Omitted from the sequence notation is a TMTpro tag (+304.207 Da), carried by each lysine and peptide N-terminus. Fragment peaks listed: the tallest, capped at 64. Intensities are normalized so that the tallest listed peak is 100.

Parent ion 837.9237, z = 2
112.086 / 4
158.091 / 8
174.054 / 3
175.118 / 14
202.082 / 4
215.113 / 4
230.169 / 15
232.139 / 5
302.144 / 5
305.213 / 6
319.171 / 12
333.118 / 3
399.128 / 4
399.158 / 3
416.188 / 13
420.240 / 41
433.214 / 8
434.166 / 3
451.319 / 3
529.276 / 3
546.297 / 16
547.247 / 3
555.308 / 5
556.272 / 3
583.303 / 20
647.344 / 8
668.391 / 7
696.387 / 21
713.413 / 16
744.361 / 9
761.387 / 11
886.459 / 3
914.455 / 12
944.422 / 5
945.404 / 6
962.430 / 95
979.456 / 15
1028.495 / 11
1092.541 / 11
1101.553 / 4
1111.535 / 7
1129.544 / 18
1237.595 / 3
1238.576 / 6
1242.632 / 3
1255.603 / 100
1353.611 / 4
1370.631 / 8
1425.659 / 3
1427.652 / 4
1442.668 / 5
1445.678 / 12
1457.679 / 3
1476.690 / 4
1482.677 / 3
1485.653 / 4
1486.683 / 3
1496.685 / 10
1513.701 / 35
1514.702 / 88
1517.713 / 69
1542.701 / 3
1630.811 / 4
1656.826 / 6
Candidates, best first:
1. DYIW[Dioxidation]NTLNSGR - highly likely, 90%
Modifications: dioxidation on W4
Formula: C67[13C]7H112N18[15N]2O24
Theoretical neutral mass: 1673.8334 Da
Error: -0.3 ppm
Matched intensity: 61%
Cleavages seen: 10 of 10
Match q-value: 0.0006
Protein match: Citrate synthase, mitochondrial (Cs, Q9CZU6)
Location: 330-340
Protein's organism: Mus musculus
Neutral mass: 1673.833 Da
Order not shown by the fragments: none
Assignments:
175.118,y1
232.139,y2
319.171,y3
433.214,y4
546.297,y5
647.344,y6
761.387,y7
979.456,y8
1092.541,y9
1255.603,y10
420.240,b1
583.303,b2
696.387,b3
914.455,b4
1028.495,b5
1129.544,b6
1242.632,b7
158.091,y1-NH3
215.113,y2-NH3
302.144,y3-NH3
416.188,y4-NH3
529.276,y5-NH3
744.361,y7-NH3
962.430,y8-NH3
1237.595,y10-H2O
1238.576,y10-NH3
1111.535,b6-H2O
555.308,a2
668.391,a3
886.459,a4
1101.553,a6
202.082,internal NS
333.118,internal W[Dioxidation]N
434.166,internal W[Dioxidation]NT
547.247,internal IW[Dioxidation]NT
112.086,imm(R-NH3)
305.213,whole tag

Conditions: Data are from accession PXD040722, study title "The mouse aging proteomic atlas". This sample is of Mus musculus origin. Experimental condition: strain: C57BL/6J; genotype: wild type; mixed in run: ages 6, 15, 24 and 30 months. The peptides come from proteins digested with trypsin. Instrument: Orbitrap Fusion Lumos.